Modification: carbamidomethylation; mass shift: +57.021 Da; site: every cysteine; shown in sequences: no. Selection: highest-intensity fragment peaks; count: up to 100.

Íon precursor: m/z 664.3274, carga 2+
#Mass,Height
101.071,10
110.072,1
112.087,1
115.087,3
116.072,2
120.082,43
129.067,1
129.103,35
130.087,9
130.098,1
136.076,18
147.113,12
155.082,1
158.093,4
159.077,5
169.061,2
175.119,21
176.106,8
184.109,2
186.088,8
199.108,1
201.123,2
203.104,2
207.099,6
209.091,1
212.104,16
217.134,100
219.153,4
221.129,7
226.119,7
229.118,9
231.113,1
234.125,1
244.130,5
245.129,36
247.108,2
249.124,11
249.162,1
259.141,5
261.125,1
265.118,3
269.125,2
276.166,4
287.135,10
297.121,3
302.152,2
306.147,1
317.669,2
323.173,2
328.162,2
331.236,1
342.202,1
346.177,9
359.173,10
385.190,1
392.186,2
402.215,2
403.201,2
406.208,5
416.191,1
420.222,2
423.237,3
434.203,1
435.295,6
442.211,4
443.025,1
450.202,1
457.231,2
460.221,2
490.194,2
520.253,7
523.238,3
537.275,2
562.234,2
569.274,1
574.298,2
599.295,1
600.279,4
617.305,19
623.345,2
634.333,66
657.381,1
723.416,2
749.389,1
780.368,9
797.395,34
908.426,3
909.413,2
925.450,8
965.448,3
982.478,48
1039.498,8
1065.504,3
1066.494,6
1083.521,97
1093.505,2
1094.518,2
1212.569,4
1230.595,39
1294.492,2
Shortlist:
1. PFTGQYPNFTR 99%
Molecular formula: C62H86N16O17 | Calculated mass: 1326.6357 Da | Mass error: +3.4 ppm | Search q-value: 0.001 | Precursor neutral mass: 1326.640 Da | Order not shown by the fragments: none
Ion assignments: 101.071 imm. Q, 112.087 imm. R-NH3, 120.082 imm. F, 136.076 imm. Y, 158.093 y1-NH3, 159.077 TG internal, 175.119 y1, 184.109 PN-CO internal, 186.088 GQ internal, 212.104 PN internal, 217.134 a2, 221.129 FT-CO internal, 231.113 FT-H2O internal, 245.129 b2, 249.124 FT internal, 259.141 y2-NH3, 261.125 YP internal, 269.125 TGQ-H2O internal, 276.166 y2, 287.135 TGQ internal, 306.147 FTG internal, 317.669 y5(2+), 346.177 b3, 359.173 PNF internal, 385.190 b4-H2O, 403.201 b4, 406.208 y3-NH3, 423.237 y3, 434.203 FTGQ internal, 450.202 TGQY internal, 460.221 PNFT internal, 520.253 y4-NH3, 537.275 y4, 617.305 y5-NH3, 634.333 y5, 780.368 y6-NH3, 797.395 y6, 908.426 y7-NH3, 925.450 y7, 965.448 y8-NH3, 982.478 y8, 1066.494 y9-NH3, 1083.521 y9, 1230.595 y10

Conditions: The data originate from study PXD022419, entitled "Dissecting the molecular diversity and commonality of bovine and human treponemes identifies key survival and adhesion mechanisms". Recorded for this sample: material: cell pellet. The sample was digested using trypsin. Note that the instrument was Q Exactive.